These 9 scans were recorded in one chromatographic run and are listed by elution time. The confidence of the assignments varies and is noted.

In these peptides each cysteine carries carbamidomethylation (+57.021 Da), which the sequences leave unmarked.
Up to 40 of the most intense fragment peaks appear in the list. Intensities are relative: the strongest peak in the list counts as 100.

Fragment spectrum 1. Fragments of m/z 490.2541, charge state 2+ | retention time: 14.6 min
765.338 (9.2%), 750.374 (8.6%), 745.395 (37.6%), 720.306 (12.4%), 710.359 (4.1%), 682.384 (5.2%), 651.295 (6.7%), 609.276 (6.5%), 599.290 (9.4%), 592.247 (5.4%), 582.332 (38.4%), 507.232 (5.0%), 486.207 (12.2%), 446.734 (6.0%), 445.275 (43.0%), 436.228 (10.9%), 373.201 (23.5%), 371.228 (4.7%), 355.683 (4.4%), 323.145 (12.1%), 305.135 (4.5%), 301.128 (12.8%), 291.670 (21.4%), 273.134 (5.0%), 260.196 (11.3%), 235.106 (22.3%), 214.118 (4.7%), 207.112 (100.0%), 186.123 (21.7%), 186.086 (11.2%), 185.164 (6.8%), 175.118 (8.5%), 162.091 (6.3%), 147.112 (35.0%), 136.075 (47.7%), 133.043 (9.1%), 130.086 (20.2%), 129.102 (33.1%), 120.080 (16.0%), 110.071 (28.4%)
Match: SFYHGQIK 0.99
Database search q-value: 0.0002
Peak identities:
m/z 147.112: y1+
m/z 260.196: y2+
m/z 445.275: y4+
m/z 582.332: y5+
m/z 291.670: y5++
m/z 745.395: y6+
m/z 373.201: y6++
m/z 446.734: y7++
m/z 235.106: b2+
m/z 592.247: b5+
m/z 720.306: b6+
m/z 129.102: y1-H2O+
m/z 130.086: y1-NH3+
m/z 371.228: y3-NH3+
m/z 207.112: a2+
m/z 186.086: internal-GQ
m/z 273.134: internal-YH-CO
m/z 301.128: internal-YH
m/z 323.145: internal-HGQ
m/z 436.228: internal-HGQI
m/z 486.207: internal-YHGQ
m/z 110.071: H immonium
m/z 120.080: F immonium
m/z 136.075: Y immonium

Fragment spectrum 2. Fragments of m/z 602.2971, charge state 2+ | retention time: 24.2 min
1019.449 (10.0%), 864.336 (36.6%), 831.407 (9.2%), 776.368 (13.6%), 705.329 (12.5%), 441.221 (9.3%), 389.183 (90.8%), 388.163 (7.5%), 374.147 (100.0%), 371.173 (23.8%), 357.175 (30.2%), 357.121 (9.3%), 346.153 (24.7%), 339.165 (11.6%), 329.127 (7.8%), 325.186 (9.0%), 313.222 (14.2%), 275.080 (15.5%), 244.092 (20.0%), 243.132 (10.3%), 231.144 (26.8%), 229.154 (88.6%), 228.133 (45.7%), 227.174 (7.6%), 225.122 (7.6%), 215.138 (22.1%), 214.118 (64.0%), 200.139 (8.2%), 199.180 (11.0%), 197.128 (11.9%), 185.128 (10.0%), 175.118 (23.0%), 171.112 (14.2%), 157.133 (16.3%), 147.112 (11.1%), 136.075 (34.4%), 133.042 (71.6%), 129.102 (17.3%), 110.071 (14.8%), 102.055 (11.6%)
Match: AINEAACDIAR 0.60
Peak identities:
m/z 175.118: y1+
m/z 705.329: y6+
m/z 776.368: y7+
m/z 1019.449: y9+
m/z 185.128: b2+
m/z 157.133: a2+
m/z 102.055: E immonium
m/z 133.042: C(cam) immonium

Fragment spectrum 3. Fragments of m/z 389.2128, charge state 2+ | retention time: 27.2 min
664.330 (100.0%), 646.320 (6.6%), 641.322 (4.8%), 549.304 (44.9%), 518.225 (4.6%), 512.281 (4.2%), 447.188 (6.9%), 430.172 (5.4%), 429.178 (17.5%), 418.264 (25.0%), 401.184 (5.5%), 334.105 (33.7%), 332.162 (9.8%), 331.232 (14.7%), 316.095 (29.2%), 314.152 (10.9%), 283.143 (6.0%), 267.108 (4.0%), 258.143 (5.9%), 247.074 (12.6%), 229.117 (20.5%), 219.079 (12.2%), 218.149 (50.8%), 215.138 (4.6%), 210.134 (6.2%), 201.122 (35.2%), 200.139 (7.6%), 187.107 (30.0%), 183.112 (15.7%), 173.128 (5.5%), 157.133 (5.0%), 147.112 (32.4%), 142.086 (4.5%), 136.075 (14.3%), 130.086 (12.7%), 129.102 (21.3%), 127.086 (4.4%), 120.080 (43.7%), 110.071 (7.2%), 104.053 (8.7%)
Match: IDMSIAK 0.99
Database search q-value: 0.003
Peak identities:
m/z 147.112: y1+
m/z 218.149: y2+
m/z 331.232: y3+
m/z 418.264: y4+
m/z 549.304: y5+
m/z 664.330: y6+
m/z 229.117: b2+
m/z 447.188: b4+
m/z 129.102: y1-H2O+
m/z 130.086: y1-NH3+
m/z 200.139: y2-H2O+
m/z 646.320: y6-H2O+
m/z 429.178: b4-H2O+
m/z 201.122: a2+
m/z 332.162: a3+
m/z 219.079: internal-MS
m/z 247.074: internal-DM
m/z 316.095: internal-DMS-H2O
m/z 334.105: internal-DMS
m/z 104.053: M immonium

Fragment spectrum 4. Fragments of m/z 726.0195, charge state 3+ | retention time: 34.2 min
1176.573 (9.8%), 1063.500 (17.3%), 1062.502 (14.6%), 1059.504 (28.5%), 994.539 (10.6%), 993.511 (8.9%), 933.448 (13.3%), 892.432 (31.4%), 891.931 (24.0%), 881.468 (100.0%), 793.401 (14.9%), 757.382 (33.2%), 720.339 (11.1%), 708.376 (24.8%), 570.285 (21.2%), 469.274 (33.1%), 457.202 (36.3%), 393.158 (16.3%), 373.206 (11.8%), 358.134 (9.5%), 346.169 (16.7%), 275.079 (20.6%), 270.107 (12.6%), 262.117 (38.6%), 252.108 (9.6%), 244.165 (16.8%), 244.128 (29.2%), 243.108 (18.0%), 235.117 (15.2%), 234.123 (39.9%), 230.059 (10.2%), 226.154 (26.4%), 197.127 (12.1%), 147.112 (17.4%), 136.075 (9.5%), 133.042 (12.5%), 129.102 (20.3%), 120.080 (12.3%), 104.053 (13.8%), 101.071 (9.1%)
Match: NFMPGDPTQKPGPGQYSPEK picked at isotope +1 0.75
Peak identities:
m/z 147.112: y1+
m/z 373.206: y3+
m/z 1059.504: y10+
m/z 757.382: y14++
m/z 891.931: y17++
m/z 262.117: b2+
m/z 393.158: b3+
m/z 129.102: y1-H2O+
m/z 234.123: a2+
m/z 270.107: internal-PGD
m/z 101.071: Q immonium
m/z 104.053: M immonium
m/z 120.080: F immonium
m/z 136.075: Y immonium
m/z 892.432: y17++ iso1

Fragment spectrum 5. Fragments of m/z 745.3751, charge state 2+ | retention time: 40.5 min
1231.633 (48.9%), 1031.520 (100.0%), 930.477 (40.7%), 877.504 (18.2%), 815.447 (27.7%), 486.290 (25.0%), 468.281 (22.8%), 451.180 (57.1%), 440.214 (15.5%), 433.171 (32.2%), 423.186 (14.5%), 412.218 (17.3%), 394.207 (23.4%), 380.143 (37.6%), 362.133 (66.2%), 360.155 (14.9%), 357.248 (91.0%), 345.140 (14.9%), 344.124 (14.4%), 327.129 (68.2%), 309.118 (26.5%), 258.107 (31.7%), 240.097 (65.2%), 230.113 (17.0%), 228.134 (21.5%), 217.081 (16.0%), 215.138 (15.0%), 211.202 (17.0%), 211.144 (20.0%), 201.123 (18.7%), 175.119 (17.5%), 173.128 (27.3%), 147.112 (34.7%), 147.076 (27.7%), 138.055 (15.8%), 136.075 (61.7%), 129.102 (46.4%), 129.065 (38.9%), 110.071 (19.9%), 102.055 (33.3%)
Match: EQSITDSEIEPLK picked at isotope +1 0.99
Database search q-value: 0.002
Peak identities:
m/z 147.112: y1+
m/z 357.248: y3+
m/z 486.290: y4+
m/z 815.447: y7+
m/z 930.477: y8+
m/z 1031.520: y9+
m/z 1231.633: y11+
m/z 258.107: b2+
m/z 345.140: b3+
m/z 129.102: y1-H2O+
m/z 468.281: y4-H2O+
m/z 240.097: b2-H2O+
m/z 327.129: b3-H2O+
m/z 440.214: b4-H2O+
m/z 102.055: a1+
m/z 230.113: a2+
m/z 173.128: internal-SI-CO
m/z 201.123: internal-SI
m/z 211.144: internal-PL
m/z 215.138: internal-IT
m/z 217.081: internal-TD

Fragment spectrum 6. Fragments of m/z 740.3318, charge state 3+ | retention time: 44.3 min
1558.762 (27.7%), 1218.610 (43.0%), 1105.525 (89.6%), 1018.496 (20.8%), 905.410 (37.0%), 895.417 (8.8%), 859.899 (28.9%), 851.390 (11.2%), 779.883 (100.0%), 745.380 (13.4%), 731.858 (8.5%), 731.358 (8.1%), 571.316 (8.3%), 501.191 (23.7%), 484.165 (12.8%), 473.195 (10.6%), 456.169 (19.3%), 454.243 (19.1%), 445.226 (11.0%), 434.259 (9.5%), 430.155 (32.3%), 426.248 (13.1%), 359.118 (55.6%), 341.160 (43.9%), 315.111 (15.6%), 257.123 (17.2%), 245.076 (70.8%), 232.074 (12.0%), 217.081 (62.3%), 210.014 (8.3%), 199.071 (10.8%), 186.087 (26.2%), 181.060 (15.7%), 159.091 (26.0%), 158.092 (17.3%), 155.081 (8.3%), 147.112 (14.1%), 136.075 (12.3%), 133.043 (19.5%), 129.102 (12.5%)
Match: not identified

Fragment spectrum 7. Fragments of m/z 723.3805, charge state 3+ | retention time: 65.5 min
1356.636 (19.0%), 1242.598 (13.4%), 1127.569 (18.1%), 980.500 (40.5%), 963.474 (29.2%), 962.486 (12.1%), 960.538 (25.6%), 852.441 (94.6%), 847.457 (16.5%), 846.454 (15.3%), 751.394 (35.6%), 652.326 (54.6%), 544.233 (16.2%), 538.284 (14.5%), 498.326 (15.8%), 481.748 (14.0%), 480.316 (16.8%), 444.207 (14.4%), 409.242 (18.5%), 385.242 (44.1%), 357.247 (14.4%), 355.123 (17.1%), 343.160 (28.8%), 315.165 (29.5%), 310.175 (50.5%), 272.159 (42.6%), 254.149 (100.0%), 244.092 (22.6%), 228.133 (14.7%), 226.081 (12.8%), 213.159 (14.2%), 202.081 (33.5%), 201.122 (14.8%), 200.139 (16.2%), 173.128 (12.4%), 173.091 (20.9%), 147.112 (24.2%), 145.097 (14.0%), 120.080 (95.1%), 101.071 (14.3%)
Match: TTVLLGNINDFQTVNEVYK 0.75
Peak identities:
m/z 147.112: y1+
m/z 310.175: y2+
m/z 409.242: y3+
m/z 538.284: y4+
m/z 652.326: y5+
m/z 751.394: y6+
m/z 852.441: y7+
m/z 980.500: y8+
m/z 1127.569: y9+
m/z 1242.598: y10+
m/z 1356.636: y11+
m/z 962.486: y8-H2O+
m/z 963.474: y8-NH3+
m/z 481.748: y8-H2O++
m/z 173.128: internal-TV-CO
m/z 200.139: internal-NI-CO
m/z 201.122: internal-TV
m/z 213.159: internal-VL
m/z 226.081: internal-NE-H2O
m/z 228.133: internal-NI
m/z 244.092: internal-NE
m/z 315.165: internal-TVN
m/z 343.160: internal-IND
m/z 444.207: internal-TVNE
m/z 101.071: Q immonium
m/z 120.080: F immonium

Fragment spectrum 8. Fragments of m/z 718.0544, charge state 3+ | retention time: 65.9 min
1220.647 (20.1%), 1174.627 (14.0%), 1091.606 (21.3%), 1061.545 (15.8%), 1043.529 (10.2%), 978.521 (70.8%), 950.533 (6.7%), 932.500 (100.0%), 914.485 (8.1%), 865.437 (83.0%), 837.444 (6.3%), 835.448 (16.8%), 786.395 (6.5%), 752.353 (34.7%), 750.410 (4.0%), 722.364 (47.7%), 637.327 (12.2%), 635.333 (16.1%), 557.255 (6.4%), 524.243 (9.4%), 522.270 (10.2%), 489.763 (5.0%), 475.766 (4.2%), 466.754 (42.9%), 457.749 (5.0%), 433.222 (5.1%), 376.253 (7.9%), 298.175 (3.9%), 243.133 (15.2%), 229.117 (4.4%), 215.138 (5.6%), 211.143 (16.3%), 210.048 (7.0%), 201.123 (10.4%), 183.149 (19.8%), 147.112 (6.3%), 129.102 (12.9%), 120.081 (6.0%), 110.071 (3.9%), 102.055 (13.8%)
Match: no peptide assigned

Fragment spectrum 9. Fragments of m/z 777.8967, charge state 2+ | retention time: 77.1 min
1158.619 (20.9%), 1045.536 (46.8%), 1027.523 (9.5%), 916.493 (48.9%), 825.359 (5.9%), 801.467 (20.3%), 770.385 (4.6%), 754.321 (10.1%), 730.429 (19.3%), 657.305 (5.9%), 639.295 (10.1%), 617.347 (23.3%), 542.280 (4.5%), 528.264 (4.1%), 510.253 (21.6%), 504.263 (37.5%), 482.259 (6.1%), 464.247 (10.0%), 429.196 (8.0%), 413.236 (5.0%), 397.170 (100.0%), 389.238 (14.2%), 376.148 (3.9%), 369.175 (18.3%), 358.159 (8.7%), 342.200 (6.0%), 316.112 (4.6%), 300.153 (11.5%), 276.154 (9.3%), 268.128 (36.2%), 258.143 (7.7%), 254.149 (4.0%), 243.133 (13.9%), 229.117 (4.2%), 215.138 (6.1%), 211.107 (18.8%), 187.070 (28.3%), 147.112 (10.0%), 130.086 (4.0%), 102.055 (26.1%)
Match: LN[Ammonia-loss]GELEDALIDLEK 0.75
Peak identities:
m/z 147.112: y1+
m/z 276.154: y2+
m/z 389.238: y3+
m/z 504.263: y4+
m/z 617.347: y5+
m/z 730.429: y6+
m/z 801.467: y7+
m/z 916.493: y8+
m/z 1045.536: y9+
m/z 1158.619: y10+
m/z 211.107: b2+
m/z 268.128: b3+
m/z 397.170: b4+
m/z 510.253: b5+
m/z 639.295: b6+
m/z 754.321: b7+
m/z 825.359: b8+
m/z 130.086: y1-NH3+
m/z 258.143: y2-H2O+
m/z 1027.523: y9-H2O+
m/z 369.175: a4+
m/z 482.259: a5+
m/z 187.070: internal-GE
m/z 215.138: internal-EL-CO
m/z 229.117: internal-ID
m/z 243.133: internal-EL
m/z 300.153: internal-GEL
m/z 316.112: internal-EDA
m/z 342.200: internal-LID
m/z 358.159: internal-LED
m/z 413.236: internal-DALI
m/z 429.196: internal-GELE
m/z 102.055: E immonium

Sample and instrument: Species sampled: Actinia fragacea. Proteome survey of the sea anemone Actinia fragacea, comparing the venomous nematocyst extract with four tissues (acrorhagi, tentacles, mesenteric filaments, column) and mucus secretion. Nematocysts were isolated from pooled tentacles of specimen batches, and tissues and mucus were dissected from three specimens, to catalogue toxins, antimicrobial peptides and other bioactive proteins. The digestion used trypsin. Instrument: Q Exactive HF.